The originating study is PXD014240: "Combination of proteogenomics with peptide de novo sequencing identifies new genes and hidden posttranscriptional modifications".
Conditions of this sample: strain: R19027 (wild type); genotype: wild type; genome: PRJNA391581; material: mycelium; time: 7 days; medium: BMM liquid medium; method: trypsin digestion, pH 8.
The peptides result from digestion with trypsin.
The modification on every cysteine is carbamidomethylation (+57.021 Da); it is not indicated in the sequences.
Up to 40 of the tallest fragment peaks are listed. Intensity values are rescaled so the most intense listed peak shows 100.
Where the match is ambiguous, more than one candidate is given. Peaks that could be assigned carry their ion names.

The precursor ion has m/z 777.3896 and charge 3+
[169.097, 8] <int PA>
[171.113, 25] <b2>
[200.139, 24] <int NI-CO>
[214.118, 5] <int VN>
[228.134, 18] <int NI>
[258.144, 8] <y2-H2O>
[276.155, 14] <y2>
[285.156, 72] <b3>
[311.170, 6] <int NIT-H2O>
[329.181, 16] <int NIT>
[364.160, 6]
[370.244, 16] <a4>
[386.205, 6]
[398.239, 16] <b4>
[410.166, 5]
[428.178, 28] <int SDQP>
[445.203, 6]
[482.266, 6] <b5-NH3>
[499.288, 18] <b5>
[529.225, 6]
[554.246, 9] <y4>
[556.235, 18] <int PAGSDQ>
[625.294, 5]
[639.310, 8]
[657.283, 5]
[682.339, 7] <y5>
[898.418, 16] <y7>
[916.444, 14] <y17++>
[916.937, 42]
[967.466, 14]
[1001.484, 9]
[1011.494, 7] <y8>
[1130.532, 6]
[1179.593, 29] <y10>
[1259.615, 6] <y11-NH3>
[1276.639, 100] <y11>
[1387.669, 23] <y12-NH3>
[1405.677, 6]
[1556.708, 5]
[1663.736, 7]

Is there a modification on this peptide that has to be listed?
The answer is no.

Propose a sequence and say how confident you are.
AVNITPAGSDQPPALSEKYDEK (0.99)

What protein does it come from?
OPT oligopeptide transporter (SMACR_03063, A0A8S8ZU29), residues 9 to 30.

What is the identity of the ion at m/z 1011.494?
Assignment for m/z 1011.494: y8, i.e. the last 8 residues (LSEKYDEK), charge 1+.

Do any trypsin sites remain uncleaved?
No cut occurred after K18, so the count is 1.

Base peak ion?
The signal at m/z 1276.639 is annotated y11: the last 11 residues (PPALSEKYDEK), charge 1+.